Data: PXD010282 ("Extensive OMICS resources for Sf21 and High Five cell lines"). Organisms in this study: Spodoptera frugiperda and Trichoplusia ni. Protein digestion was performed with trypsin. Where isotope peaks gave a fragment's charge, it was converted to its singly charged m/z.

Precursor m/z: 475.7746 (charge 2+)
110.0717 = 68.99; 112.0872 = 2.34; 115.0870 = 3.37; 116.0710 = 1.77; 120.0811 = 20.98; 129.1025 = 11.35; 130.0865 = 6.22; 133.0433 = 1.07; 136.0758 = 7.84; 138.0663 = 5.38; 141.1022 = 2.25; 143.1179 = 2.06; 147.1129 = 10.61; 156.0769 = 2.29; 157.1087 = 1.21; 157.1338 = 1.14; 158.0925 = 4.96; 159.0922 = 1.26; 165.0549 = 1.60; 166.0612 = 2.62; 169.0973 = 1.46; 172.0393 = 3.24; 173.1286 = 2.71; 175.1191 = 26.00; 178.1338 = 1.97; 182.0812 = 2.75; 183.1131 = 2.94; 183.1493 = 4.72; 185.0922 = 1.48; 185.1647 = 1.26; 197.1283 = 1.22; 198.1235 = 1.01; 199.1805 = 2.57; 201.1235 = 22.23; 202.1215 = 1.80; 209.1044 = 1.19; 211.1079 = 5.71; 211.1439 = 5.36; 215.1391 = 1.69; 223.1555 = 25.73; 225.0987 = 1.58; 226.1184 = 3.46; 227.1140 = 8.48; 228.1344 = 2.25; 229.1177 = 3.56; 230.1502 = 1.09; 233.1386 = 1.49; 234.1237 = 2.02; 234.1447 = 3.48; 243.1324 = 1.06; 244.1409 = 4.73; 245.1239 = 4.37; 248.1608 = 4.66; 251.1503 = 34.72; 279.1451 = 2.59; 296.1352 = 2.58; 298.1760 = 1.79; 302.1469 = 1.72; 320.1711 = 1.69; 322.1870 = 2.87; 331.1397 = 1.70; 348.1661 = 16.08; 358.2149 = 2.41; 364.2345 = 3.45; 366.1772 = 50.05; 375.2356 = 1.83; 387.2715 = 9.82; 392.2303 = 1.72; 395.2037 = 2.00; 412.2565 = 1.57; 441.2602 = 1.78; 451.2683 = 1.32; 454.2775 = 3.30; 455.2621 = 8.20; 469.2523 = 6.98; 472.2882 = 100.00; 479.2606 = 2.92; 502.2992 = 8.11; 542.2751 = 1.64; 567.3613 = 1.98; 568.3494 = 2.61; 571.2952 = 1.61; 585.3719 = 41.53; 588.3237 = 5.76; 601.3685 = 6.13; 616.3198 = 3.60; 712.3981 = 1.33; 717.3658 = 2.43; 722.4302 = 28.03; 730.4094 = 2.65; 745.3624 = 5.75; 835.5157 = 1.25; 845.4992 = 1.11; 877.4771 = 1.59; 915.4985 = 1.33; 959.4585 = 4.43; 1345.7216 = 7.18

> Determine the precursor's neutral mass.
The neutral mass is 949.535 Da, from (m/z − 1.00728) × 2.

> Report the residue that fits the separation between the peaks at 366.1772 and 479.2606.
Subtraction gives 113.0834, which matches the residue mass of leucine or isoleucine (L/I) (113.0841).

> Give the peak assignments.
110.0717 [H immonium], 112.0872 [R-NH3 immonium], 157.1087 [y1-H2O], 158.0925 [y1-NH3], 175.1191 [y1], 183.1493 [int. LP-CO], 201.1235 [a2], 211.1079 [b2-H2O], 211.1439 [int. LP], 223.1555 [int. LH-CO], 228.1344 [y4-NH3^2], 229.1177 [b2], 244.1409 [y2-H2O], 245.1239 [y2-NH3], 251.1503 [int. LH], 298.1760 [int. PLS], 348.1661 [b3-H2O], 364.2345 [int. LHL], 366.1772 [b3], 375.2356 [y3], 451.2683 [a4], 454.2775 [y4-H2O], 455.2621 [y4-NH3], 472.2882 [y4], 479.2606 [b4], 567.3613 [y5-H2O], 568.3494 [y5-NH3], 585.3719 [y5], 722.4302 [y6], 835.5157 [y7]

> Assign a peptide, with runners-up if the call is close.
DLHLPLSR (99%)

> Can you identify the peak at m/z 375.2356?
Peak at m/z 375.2356, assigned y3: the last 3 residues (LSR), charge 1+.

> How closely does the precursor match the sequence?
Compared with the calculated m/z (475.7745), the error amounts to +0.1 ppm.

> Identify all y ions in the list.
y1, y3, y4, y5, y6 and y7.

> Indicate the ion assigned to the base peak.
That peak, m/z 472.2882, is y4: the last 4 residues (PLSR), charge 1+.